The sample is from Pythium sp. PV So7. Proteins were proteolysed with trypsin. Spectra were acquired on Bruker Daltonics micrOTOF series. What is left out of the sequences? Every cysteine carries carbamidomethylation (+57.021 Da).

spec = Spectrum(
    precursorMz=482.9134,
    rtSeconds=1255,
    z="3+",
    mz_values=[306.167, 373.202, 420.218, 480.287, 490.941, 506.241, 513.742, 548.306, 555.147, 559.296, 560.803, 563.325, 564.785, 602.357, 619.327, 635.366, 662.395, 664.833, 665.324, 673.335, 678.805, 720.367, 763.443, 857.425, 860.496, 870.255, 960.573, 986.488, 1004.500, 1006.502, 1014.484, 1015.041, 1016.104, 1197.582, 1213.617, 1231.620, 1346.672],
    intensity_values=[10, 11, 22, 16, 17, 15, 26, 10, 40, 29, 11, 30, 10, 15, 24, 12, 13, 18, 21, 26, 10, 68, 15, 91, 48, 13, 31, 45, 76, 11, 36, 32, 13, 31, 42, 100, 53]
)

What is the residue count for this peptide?
Residue count: 12.

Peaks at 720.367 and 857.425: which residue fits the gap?
A residue mass of 137.059, that of histidine (H), matches the observed gap of 137.058.

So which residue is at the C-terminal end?
R, that is, arginine.

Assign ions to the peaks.
506.241,y4
619.327,y5
720.367,y6
857.425,y7
1004.500,y8
559.296,y9^2
1231.620,y10
673.335,y11^2
420.218,y7-H2O^2
986.488,y8-H2O
1213.617,y10-H2O
664.833,y11-NH3^2

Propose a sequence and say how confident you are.
TNNIFHTLAEMR
How sure: almost certain